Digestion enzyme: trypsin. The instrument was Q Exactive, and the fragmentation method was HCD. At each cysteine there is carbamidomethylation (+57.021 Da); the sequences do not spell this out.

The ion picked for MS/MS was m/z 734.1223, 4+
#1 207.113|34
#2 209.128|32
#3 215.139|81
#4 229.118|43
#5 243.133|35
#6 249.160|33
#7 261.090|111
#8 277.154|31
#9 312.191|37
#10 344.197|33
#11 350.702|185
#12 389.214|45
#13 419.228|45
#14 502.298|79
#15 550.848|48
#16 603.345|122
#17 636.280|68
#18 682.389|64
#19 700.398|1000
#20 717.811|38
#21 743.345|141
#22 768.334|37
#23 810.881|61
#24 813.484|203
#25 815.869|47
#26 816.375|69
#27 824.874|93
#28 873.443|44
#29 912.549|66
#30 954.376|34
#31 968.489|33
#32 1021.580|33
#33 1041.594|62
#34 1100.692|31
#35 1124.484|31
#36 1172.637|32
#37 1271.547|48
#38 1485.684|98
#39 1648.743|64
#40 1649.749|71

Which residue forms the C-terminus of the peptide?
Arginine (R)

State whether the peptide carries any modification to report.
Modifications to report: none.

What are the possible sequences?
1. LTFGIENTHEDIDYLMEVLPTIVDR (confidence 0.99)

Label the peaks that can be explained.
389.214 [y3] | 502.298 [y4] | 603.345 [y5] | 700.398 [y6] | 350.702 [y6 2+] | 813.484 [y7] | 912.549 [y8] | 1041.594 [y9] | 1172.637 [y10] | 215.139 [b2] | 419.228 [b4] | 1485.684 [b13] | 743.345 [b13 2+] | 1648.743 [b14] | 824.874 [b14 2+] | 682.389 [y6-H2O] | 344.197 [b3-H2O] | 815.869 [b14-H2O 2+] | 229.118 [internal-DI] | 243.133 [internal-IE] | 249.160 [internal-YL-CO] | 261.090 [internal-ME] | 277.154 [internal-YL] | 312.191 [internal-LPT] | 816.375 [b14-H2O 2+ M+1] | 1649.749 [b14 M+1]

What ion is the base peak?
The peak at m/z 700.398 belongs to y6, i.e. the last 6 residues (PTIVDR), charge 1+.

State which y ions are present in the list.
y3, y4, y5, y6, y7, y8, y9 and y10.